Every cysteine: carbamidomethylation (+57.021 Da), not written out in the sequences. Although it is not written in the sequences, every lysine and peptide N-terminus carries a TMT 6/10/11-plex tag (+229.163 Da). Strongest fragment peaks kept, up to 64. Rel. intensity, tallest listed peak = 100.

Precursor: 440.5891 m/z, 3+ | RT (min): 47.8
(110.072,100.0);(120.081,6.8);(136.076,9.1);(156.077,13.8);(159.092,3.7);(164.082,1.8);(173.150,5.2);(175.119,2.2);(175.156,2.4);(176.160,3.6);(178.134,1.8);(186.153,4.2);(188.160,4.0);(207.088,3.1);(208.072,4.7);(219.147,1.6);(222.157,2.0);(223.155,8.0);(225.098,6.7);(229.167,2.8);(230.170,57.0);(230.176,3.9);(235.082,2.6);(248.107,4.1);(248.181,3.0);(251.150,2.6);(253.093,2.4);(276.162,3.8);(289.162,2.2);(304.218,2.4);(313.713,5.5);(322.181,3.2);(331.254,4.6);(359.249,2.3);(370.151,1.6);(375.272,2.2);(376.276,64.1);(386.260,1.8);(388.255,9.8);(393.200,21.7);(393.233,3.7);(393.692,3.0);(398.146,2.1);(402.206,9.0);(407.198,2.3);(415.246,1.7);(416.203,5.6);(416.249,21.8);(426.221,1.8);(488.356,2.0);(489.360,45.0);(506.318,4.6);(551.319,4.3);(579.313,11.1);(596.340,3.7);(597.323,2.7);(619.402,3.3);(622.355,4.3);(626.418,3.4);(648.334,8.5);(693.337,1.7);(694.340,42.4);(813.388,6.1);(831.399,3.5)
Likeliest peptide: MEGFHIK [about even]
Precursor neutral mass: 1318.745 Da
Interpreted peaks: 110.072: imm. H, 376.276: y1, 230.170: tag ion, 489.360: y2, 694.340: b4, 223.155: HI-CO internal, 120.081: imm. F, 813.388: b5-H2O, 416.203: b5^2, 313.713: y3^2, 831.399: b5, 626.418: y3, 251.150: HI internal, 407.198: b5-H2O^2, 359.249: y1-NH3

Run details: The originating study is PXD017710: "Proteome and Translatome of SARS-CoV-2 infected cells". The sample is from Homo sapiens. Recorded for this sample: run type: fraction series; material: cells; fraction: 7. The digesting enzyme was trypsin. Instrument: Q Exactive HF, HCD.